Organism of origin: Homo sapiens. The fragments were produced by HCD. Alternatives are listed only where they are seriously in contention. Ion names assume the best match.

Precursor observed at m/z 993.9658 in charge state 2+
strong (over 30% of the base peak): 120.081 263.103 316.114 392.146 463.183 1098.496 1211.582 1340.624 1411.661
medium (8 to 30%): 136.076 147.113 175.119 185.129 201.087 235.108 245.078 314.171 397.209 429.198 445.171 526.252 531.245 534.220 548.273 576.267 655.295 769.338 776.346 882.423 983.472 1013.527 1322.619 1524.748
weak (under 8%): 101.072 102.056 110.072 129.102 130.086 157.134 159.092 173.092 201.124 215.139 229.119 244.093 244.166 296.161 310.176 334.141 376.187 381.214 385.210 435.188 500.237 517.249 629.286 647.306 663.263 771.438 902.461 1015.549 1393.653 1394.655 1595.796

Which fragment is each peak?
| m/z | ion |
|---|---|
| 147.113 | y1 |
| 310.176 | y2 |
| 397.209 | y3 |
| 526.252 | y4 |
| 655.295 | y5 |
| 769.338 | y6 |
| 882.423 | y7 |
| 983.472 | y8 |
| 1098.496 | y9 |
| 1211.582 | y10 |
| 1340.624 | y11 |
| 1411.661 | y12 |
| 1524.748 | y13 |
| 1595.796 | y14 |
| 263.103 | b2 |
| 392.146 | b3 |
| 463.183 | b4 |
| 576.267 | b5 |
| 647.306 | b6 |
| 776.346 | b7 |
| 129.102 | y1-H2O |
| 130.086 | y1-NH3 |
| 1322.619 | y11-H2O |
| 1393.653 | y12-H2O |
| 445.171 | b4-H2O |
| 235.108 | a2 |
| 435.188 | a4 |
| 548.273 | a5 |
| 157.134 | int(AI-CO) |
| 173.092 | int(EA-CO) |
| 185.129 | int(AI) |
| 201.087 | int(EA) |
| 201.124 | int(LD-CO) |
| 215.139 | int(TL) |
| 229.119 | int(LD) |
| 244.093 | int(NE) |
| 245.078 | int(DE) |
| 296.161 | int(EAI-H2O) |
| 314.171 | int(EAI) |
| 316.114 | int(DEA) |
| 385.210 | int(EAIA) |
| 429.198 | int(DEAI) |
| 102.056 | immonium E |
| 120.081 | immonium F |
| 136.076 | immonium Y |
| 1394.655 | y12-H2O M+1 |

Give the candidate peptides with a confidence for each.
FDEAIAELDTLNEESYK (prob. 0.99)